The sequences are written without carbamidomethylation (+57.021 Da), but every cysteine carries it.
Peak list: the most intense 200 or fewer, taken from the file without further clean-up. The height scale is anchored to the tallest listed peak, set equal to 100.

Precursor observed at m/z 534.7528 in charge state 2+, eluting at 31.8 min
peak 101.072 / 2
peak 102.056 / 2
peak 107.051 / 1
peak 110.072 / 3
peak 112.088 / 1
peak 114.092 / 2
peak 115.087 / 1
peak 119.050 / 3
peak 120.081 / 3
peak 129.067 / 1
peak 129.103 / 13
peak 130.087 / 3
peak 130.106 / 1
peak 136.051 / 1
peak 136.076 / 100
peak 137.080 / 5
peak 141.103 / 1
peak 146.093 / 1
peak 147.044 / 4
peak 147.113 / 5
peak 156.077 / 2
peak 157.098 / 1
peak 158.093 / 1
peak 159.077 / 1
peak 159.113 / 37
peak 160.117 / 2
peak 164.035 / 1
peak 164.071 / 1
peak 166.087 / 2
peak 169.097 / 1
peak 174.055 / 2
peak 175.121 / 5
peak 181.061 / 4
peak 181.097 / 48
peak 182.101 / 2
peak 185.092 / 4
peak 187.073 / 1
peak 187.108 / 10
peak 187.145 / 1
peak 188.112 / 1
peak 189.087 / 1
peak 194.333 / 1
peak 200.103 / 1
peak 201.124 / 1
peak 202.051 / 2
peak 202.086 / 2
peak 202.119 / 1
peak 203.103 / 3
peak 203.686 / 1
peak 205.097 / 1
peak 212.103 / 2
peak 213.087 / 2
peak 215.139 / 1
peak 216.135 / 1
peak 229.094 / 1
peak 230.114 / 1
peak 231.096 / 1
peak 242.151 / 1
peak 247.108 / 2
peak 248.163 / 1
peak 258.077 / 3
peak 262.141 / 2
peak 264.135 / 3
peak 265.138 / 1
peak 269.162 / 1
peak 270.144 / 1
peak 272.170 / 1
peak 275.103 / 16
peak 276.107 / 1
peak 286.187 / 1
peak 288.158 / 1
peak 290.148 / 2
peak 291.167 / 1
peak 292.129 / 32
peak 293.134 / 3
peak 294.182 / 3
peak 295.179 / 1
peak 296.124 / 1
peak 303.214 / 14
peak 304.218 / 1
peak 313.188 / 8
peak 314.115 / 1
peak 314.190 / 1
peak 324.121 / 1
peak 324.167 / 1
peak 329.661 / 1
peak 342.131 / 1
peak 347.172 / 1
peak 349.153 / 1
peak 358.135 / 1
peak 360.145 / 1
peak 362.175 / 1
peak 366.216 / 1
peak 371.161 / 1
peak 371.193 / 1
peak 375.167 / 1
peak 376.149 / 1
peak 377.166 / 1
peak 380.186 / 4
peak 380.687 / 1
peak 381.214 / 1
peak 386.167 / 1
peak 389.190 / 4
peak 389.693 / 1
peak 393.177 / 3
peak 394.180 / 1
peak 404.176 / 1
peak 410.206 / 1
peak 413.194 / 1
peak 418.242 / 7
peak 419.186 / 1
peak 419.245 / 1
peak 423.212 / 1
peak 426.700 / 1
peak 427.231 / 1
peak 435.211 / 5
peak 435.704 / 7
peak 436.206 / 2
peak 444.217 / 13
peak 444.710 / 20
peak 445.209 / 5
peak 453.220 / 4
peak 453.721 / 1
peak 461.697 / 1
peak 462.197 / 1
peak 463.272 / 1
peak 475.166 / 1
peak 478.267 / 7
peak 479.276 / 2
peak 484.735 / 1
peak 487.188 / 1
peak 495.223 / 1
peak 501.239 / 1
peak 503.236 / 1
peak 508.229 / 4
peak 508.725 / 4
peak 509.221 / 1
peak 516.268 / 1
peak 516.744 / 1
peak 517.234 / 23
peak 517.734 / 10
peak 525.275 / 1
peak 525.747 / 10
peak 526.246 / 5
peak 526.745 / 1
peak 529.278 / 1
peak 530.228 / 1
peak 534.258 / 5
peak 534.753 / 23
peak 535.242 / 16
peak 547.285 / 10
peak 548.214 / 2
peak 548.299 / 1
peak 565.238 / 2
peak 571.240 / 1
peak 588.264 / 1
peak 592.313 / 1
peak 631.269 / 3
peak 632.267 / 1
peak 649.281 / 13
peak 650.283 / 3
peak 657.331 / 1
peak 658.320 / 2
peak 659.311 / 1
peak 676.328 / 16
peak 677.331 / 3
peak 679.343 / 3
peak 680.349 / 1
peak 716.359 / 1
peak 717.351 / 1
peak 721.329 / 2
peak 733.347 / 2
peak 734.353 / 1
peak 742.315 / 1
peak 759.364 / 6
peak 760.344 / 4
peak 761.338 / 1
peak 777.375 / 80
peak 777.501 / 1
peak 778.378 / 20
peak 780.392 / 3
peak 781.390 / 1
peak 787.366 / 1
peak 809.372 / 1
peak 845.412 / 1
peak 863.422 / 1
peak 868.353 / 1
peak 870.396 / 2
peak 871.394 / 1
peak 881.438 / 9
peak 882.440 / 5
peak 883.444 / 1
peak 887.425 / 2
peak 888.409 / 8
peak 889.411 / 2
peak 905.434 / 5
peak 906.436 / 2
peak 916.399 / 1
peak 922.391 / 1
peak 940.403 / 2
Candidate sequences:
#1 YQTEEDRK (confidence 99%)
Elemental formula: C44H69N13O18; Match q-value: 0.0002; Neutral mass: 1067.491 Da; Residues whose order the peaks leave open: none
Marked peaks:
136.08: imm. Y
777.38: y6
292.13: b2
534.75: p++
444.71: y7-NH3++
778.38: y6 isotope
275.10: b2-NH3
676.33: y5
303.21: y2
444.22: y7-H2O++
129.10: y1-H2O
547.29: y4
525.75: p-H2O++
888.41: y7-NH3
418.24: y3
759.36: y6-H2O
905.43: y7
526.25: p-H2O++ isotope
445.21: y7-NH3++ isotope
137.08: imm. Y isotope
147.11: y1
380.19: y6-H2O++
453.22: y7++
760.34: y6-NH3
389.19: y6++
264.14: a2
677.33: y5 isotope
393.18: b3
293.13: b2 isotope
130.09: y1-NH3
203.10: int. TE-CO
101.07: imm. Q
887.43: y7-H2O
889.41: y7-NH3 isotope
658.32: y5-H2O
102.06: imm. E
906.44: y7 isotope
213.09: int. TE-H2O
212.10: int. QT-H2O
375.17: b3-H2O
231.10: int. TE
276.11: b2-NH3 isotope
419.25: y3 isotope
453.72: y7++ isotope
380.69: y6-H2O++ isotope
304.22: y2 isotope
230.11: int. QT
376.15: b3-NH3
529.28: y4-H2O
922.39: b7
286.19: y2-NH3
389.69: y6++ isotope
202.12: int. QT-CO
461.70: b7++
475.17: int. TEED
329.66: y5-H2O++
462.20: b7++ isotope
130.11: y1-H2O isotope
112.09: imm. R-NH3
526.75: p-H2O++ 2nd isotope
394.18: b3 isotope
265.14: a2 isotope

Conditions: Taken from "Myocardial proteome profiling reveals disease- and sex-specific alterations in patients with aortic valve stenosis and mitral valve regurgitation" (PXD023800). Organism(s): Homo sapiens. Conditions of this sample: run type: pooled QC; method: Q Exactive HF-X, label-free data-dependent acquisition, unfractionated. Cleavage enzyme: trypsin. Dissociation method: HCD.